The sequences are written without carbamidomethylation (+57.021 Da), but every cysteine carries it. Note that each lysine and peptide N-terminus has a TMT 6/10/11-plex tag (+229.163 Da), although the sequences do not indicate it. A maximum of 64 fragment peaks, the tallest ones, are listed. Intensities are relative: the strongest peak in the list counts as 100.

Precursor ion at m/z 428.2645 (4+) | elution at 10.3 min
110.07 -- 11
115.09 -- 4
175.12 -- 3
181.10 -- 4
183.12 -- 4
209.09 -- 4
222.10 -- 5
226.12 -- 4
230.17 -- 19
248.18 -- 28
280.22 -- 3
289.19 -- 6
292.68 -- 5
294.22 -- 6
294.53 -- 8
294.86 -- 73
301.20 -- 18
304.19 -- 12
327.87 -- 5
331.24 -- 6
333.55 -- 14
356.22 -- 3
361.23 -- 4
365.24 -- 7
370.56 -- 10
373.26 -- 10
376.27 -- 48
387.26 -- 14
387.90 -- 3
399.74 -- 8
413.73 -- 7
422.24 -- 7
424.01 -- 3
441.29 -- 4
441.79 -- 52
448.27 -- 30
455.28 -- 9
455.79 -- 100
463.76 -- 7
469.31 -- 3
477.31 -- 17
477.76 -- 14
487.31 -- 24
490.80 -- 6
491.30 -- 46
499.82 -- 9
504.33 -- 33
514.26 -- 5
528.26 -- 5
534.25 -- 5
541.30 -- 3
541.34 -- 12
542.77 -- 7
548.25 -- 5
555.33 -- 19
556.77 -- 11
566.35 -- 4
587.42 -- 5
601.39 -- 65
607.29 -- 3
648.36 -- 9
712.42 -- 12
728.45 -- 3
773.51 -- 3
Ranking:
1. KWHAQPQK (0.99)
Chemical formula: C71[13C]12H131N18[15N]3O17 | Share of listed intensity explained: 52% | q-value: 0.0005 | Species: Chaetomium thermophilum | Precursor neutral mass: 1709.029 Da | Order not shown by the fragments: none
Peak identities:
110.07 -- 11 = Imm-H
115.09 -- 4 = ?
175.12 -- 3 = ?
181.10 -- 4 = ?
183.12 -- 4 = ?
209.09 -- 4 = ?
222.10 -- 5 = ?
226.12 -- 4 = int. QP
230.17 -- 19 = tag ion
248.18 -- 28 = ?
280.22 -- 3 = ?
289.19 -- 6 = ?
292.68 -- 5 = y3-NH3^2
294.22 -- 6 = b1^2
294.53 -- 8 = ?
294.86 -- 73 = ?
301.20 -- 18 = y3^2
304.19 -- 12 = b3^3
327.87 -- 5 = b4^3
331.24 -- 6 = ?
333.55 -- 14 = ?
356.22 -- 3 = ?
361.23 -- 4 = ?
365.24 -- 7 = ?
370.56 -- 10 = b5^3
373.26 -- 10 = ?
376.27 -- 48 = y1
387.26 -- 14 = b2^2
387.90 -- 3 = ?
399.74 -- 8 = ?
413.73 -- 7 = ?
422.24 -- 7 = ?
424.01 -- 3 = precursor-NH3^4
441.29 -- 4 = ?
441.79 -- 52 = ?
448.27 -- 30 = ?
455.28 -- 9 = ?
455.79 -- 100 = b3^2
463.76 -- 7 = ?
469.31 -- 3 = ?
477.31 -- 17 = ?
477.76 -- 14 = ?
487.31 -- 24 = y2-NH3
490.80 -- 6 = ?
491.30 -- 46 = b4^2
499.82 -- 9 = ?
504.33 -- 33 = y2
514.26 -- 5 = ?
528.26 -- 5 = ?
534.25 -- 5 = ?
541.30 -- 3 = ?
541.34 -- 12 = ?
542.77 -- 7 = ?
548.25 -- 5 = ?
555.33 -- 19 = b5^2
556.77 -- 11 = ?
566.35 -- 4 = ?
587.42 -- 5 = b1
601.39 -- 65 = y3
607.29 -- 3 = ?
648.36 -- 9 = ?
712.42 -- 12 = y4-NH3
728.45 -- 3 = ?
773.51 -- 3 = b2

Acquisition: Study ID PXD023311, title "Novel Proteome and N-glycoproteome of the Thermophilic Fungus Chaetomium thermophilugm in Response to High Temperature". Taxonomy: Thermochaetoides thermophila. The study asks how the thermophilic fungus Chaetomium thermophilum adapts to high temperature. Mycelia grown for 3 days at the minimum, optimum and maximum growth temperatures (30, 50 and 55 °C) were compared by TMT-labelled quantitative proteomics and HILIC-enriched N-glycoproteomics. Experimental condition: strain: CGMCC 3.17990; material: mycelium; medium: CCM medium; time: 3 days growth; temperature: 30, 50 and 55 °C mixed in one TMT set; fraction: 11. Digested with trypsin. Instrument used: Q Exactive Plus. Fragmentation used: HCD.